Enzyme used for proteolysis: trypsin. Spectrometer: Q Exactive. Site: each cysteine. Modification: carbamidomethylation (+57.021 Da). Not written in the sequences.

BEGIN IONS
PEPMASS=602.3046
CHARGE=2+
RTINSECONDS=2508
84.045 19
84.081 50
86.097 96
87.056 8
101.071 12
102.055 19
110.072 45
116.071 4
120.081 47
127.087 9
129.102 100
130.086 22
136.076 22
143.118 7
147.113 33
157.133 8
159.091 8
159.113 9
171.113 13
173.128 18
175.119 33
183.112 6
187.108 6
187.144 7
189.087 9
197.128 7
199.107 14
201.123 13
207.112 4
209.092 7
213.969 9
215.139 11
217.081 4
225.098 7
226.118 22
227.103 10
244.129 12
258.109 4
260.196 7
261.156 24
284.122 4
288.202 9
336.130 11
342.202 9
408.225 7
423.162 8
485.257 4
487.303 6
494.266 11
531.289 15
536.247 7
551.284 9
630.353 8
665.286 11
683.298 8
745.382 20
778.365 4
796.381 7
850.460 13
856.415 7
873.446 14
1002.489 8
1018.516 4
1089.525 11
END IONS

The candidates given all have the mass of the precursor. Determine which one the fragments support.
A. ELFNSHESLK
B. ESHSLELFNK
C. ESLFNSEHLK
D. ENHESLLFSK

B.

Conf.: firm, 99%
Marked peaks: 147.113 -> y1; 261.156 -> y2; 408.225 -> y3; 850.460 -> y7; 494.266 -> y8 2+; 217.081 -> b2; 683.298 -> b6; 796.381 -> b7; 129.102 -> y1-H2O; 130.086 -> y1-NH3; 244.129 -> y2-NH3; 485.257 -> y8-H2O 2+; 336.130 -> b3-H2O; 423.162 -> b4-H2O; 536.247 -> b5-H2O; 665.286 -> b6-H2O; 778.365 -> b7-H2O; 102.055 -> a1; 189.087 -> a2; 173.128 -> internal SL-CO; 183.112 -> internal SL-H2O; 201.123 -> internal SL; 225.098 -> internal SH; 84.045 -> E-H2O immonium; 84.081 -> K-NH3 immonium; 86.097 -> L/I immonium; 87.056 -> N immonium; 110.072 -> H immonium; 120.081 -> F immonium